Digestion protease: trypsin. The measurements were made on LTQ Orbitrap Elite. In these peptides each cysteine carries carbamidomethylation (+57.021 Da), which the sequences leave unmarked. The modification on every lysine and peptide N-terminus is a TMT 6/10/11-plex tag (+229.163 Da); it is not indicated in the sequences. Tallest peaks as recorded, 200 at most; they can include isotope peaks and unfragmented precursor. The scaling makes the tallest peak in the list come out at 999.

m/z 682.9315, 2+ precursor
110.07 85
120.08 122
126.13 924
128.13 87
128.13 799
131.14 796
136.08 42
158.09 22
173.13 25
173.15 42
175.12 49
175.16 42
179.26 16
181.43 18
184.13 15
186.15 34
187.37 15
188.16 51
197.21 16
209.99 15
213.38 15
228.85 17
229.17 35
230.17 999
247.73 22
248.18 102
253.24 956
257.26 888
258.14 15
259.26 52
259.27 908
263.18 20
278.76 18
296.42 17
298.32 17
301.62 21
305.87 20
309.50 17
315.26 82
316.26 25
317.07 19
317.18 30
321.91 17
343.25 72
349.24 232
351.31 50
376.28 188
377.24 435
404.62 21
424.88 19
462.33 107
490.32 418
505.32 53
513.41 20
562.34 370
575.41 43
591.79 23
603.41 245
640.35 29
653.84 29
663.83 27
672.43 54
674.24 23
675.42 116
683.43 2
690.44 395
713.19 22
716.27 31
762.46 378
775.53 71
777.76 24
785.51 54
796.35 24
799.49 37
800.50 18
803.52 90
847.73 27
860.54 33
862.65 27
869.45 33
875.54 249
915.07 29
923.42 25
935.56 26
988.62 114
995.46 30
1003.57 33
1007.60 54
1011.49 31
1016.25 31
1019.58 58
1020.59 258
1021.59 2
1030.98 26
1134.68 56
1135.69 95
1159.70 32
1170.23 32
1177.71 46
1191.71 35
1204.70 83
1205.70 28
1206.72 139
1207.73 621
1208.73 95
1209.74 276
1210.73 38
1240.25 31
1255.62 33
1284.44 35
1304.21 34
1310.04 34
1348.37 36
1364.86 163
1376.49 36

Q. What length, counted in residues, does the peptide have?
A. 8 residues in total.

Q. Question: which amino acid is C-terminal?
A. Lysine, symbol K.

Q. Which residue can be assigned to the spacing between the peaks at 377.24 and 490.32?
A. Measured gap 113.08 versus residue mass 113.08: a match to leucine or isoleucine (L/I).

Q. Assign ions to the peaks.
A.
m/z 376.28: y1
m/z 505.32: y2
m/z 562.34: y3
m/z 675.42: y4
m/z 762.46: y5
m/z 875.54: y6
m/z 988.62: y7
m/z 377.24: b1
m/z 490.32: b2
m/z 603.41: b3
m/z 690.44: b4
m/z 803.52: b5
m/z 860.54: b6
m/z 672.43: b4-H2O
m/z 785.51: b5-H2O
m/z 349.24: a1
m/z 462.33: a2
m/z 575.41: a3
m/z 775.53: a5
m/z 1364.86: p
m/z 258.14: int SIG
m/z 120.08: imm(F)
m/z 230.17: intact tag
m/z 126.13: reporter ion
m/z 128.13: reporter ion
m/z 128.13: reporter ion
m/z 131.14: reporter ion

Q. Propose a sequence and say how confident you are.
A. FLLSIGEK (very strong, 99%)

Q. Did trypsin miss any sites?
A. None.

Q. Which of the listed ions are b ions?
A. b1, b2, b3, b4, b5 and b6.

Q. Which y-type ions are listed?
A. y1, y2, y3, y4, y5, y6 and y7.